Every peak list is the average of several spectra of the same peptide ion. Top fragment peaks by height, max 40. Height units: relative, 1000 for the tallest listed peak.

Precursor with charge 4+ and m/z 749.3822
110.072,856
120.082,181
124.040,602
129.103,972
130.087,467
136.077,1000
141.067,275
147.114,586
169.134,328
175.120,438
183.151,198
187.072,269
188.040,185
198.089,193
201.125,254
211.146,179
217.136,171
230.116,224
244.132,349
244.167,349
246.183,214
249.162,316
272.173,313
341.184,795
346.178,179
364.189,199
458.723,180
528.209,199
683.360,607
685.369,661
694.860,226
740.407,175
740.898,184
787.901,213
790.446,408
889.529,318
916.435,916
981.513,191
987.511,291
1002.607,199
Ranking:
1. QSLAAHNIAVRDEWIVDGGYTHETALK (60%)
Peak labels: 110.072: imm H, 129.103: y1-H2O, 130.087: y1-NH3, 136.077: imm Y, 147.114: y1, 198.089: b2-H2O, 341.184: y6-NH3 2+, 694.860: b13-NH3 2+, 787.901: b14-NH3 2+, 987.511: b10-H2O

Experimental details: The biological material was derived from Escherichia coli. Ion dissociation was performed by HCD.